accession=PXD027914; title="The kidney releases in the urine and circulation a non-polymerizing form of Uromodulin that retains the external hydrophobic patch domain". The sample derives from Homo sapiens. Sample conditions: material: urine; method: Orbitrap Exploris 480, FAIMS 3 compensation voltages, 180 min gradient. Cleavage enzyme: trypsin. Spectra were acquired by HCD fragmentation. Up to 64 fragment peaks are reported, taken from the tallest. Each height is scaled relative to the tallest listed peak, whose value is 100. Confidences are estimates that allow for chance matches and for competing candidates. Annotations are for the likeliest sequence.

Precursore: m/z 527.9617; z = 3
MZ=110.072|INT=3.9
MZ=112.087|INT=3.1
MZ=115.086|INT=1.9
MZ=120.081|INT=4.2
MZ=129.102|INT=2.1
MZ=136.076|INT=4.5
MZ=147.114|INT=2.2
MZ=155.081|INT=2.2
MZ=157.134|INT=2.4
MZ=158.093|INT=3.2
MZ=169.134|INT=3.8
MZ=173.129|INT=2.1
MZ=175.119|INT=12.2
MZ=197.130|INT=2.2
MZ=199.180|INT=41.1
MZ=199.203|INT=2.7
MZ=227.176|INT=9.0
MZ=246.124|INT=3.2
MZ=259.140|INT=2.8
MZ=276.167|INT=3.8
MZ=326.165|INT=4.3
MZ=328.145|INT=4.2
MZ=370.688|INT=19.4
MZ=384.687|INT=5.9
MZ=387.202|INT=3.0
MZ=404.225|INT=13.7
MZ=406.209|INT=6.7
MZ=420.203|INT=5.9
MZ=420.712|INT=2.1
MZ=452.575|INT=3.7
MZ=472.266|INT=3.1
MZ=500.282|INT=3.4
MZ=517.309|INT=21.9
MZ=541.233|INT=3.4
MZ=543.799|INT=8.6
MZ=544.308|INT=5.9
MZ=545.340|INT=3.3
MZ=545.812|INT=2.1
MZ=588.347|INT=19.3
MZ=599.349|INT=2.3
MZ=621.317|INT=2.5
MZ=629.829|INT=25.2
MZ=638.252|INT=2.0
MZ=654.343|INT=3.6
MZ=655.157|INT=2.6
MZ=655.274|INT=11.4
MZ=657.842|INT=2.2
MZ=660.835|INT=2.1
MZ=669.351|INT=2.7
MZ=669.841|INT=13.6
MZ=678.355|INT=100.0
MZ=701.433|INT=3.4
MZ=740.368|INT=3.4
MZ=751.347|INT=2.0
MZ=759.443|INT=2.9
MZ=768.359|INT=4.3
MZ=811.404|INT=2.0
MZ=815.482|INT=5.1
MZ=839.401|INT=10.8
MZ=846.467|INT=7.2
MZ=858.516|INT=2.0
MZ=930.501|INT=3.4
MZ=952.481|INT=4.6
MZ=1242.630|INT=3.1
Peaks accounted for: 112.09: R-NH3 immonium, 155.08: int PG, 158.09: y1-NH3+, 175.12: y1+, 199.18: a2+, 227.18: b2+, 259.14: y2-NH3+, 276.17: y2+, 387.20: y3-NH3+, 404.23: y3+, 452.58: y12+++, 500.28: y4-NH3+, 517.31: y4+, 541.23: int PGDRD, 588.35: y5+, 621.32: y11-NH3++, 629.83: y11++, 669.35: y12-H2O++, 669.84: y12-NH3++, 678.36: y12++, 701.43: y6+, 815.48: y7+, 930.50: y8+
First choice: LLPGDRDNLAIQTR
Confidence: near certain
PTMs: none
Elemental formula: C67H116N22O22
Theoretical neutral mass: 1580.8635 Da
Error: -0.1 ppm
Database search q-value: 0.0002
Source protein: Insulin-like growth factor-binding protein 7 (IGFBP7, Q16270)
Protein positions: 208-221
Species: Homo sapiens
Measured neutral mass: 1580.863 Da
Stretches of unproven order: G4-R6